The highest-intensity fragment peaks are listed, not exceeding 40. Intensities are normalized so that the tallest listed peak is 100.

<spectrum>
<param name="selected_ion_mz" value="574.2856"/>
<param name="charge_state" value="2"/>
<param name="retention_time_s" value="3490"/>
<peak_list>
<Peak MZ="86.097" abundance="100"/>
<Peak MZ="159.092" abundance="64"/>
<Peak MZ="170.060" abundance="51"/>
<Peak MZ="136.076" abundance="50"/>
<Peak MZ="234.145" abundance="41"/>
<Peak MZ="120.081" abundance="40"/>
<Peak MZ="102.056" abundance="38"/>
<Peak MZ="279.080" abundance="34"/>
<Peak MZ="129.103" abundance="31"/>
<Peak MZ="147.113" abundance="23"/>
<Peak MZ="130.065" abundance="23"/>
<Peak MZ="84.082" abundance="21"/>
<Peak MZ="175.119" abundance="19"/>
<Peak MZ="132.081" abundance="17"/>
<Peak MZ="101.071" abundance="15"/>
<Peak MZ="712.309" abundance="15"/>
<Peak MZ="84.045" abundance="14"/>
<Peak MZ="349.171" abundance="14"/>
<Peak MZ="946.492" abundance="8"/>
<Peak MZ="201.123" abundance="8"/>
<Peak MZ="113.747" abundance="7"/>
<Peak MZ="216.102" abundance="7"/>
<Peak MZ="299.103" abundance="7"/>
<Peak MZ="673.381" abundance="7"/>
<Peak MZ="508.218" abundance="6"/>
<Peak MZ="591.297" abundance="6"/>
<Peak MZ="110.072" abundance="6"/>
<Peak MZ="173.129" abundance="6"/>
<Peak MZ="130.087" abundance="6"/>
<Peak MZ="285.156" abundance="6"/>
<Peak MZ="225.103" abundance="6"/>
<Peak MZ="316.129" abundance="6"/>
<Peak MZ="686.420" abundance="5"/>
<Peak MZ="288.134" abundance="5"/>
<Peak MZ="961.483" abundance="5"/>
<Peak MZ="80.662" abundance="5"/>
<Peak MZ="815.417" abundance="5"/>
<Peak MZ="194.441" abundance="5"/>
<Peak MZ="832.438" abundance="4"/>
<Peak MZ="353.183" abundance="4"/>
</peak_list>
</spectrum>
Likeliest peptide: WEQLLEDSK
Conf.: almost certain
Elemental formula: C51H78N12O18; Theoretical neutral mass: 1146.5557 Da; Observed mass: 1146.557 Da; Residues the ladder does not order: Q3-L4, L5-E6
Peak identities: 86.097 Imm-L/I; 159.092 Imm-W; 234.145 y2; 102.056 Imm-E; 129.103 y1-H2O; 147.113 y1; 84.082 Imm-K-NH3; 101.071 Imm-Q; 84.045 Imm-E-H2O; 349.171 y3; 591.297 y5; 130.087 y1-NH3; 316.129 b2; 288.134 a2; 961.483 y8; 815.417 y7-NH3; 832.438 y7

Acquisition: Enzyme: trypsin. Instrument used: Q Exactive.